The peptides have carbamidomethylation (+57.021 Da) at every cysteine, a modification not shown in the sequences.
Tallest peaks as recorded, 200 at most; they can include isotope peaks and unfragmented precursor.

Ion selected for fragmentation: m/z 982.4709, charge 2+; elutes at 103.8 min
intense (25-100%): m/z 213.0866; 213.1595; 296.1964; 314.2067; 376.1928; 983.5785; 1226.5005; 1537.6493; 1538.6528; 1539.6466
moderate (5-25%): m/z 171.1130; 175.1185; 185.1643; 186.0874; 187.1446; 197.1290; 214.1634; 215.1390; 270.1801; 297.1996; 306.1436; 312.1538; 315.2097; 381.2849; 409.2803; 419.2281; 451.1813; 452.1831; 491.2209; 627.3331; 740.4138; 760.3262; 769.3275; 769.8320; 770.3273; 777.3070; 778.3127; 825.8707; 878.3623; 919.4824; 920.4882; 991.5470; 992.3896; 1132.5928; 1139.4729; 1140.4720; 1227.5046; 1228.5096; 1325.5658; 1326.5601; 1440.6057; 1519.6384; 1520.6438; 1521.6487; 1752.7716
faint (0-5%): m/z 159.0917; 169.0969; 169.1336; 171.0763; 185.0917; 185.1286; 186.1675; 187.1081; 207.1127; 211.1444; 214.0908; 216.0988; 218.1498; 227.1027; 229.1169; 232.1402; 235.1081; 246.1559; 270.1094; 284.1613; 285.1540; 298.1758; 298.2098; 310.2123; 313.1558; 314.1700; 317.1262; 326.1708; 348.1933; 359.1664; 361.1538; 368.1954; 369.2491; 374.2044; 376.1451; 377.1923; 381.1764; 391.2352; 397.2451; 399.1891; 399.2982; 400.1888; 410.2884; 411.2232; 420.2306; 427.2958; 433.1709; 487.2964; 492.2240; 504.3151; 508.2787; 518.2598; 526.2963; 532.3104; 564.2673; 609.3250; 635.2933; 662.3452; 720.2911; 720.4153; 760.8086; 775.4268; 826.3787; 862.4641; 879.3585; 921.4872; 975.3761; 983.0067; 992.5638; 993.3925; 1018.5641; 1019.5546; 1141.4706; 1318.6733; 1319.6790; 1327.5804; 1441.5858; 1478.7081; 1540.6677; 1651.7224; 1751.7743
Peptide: VLTLPDVSFNTGGGDDGSGR (very high)
Explained intensity: 74%
Bonds covered: 14 of 19
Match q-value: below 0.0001
From protein: Iron-sulfur cluster-binding protein (SPO2041, Q5LRT3)
Residues: 654-673
Organism: Ruegeria pomeroyi
Observed mass: 1962.927 Da
Residues the ladder does not order: V1-L2, F9-N10, G13-D15, G17-S18
Matched peaks: 169.10 (internal-VS-H2O); 175.12 (y1); 185.09 (internal-PD-CO); 185.16 (a2); 186.17 (a2+i); 187.11 (internal-VS); 187.14 (internal-LT-CO); 197.13 (internal-LT-H2O); 207.11 (internal-SF-CO); 211.14 (internal-LP); 213.09 (internal-PD); 213.16 (b2); 214.09 (internal-PD+i); 214.16 (b2+i); 215.14 (internal-LT); 216.10 (internal-NT); 232.14 (y2); 235.11 (internal-SF); 296.20 (b3-H2O); 297.20 (b3-H2O+i); 312.15 (internal-PDV); 313.16 (internal-PDV+i); 314.21 (b3); 315.21 (b3+i); 326.17 (internal-LPD); 359.17 (y4-NH3); 376.19 (y4); 377.19 (y4+i); 399.19 (internal-PDVS); 399.30 (a4); 400.19 (internal-PDVS+i); 409.28 (b4-H2O); 427.30 (b4); 491.22 (y5); 492.22 (y5+i); 720.29 (y8); 760.33 (y16-H2O²⁺); 760.81 (y16-NH3²⁺); 769.33 (y16²⁺); 769.83 (y16²⁺+i); 770.33 (y16²⁺+2i); 777.31 (y9); 778.31 (y9+i); 825.87 (y17²⁺); 826.38 (y17²⁺+i); 878.36 (y10); 879.36 (y10+i); 975.38 (y11-NH3); 1139.47 (y12); 1140.47 (y12+i); 1141.47 (y12+2i); 1226.50 (y13); 1227.50 (y13+i); 1228.51 (y13+2i); 1325.57 (y14); 1326.56 (y14+i); 1440.61 (y15); 1519.64 (y16-H2O); 1520.64 (y16-H2O+i); 1521.65 (y16-H2O+2i); 1537.65 (y16); 1538.65 (y16+i); 1539.65 (y16+2i); 1751.77 (y18); 1752.77 (y18+i)

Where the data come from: Species listed for the study: Alteromonas macleodii and Ruegeria pomeroyi DSS-3. Recorded for this sample: strain: DSS-3; material: cells; medium: acetate. The digestion used trypsin. The mass spectrometer used for acquisition was Orbitrap Fusion.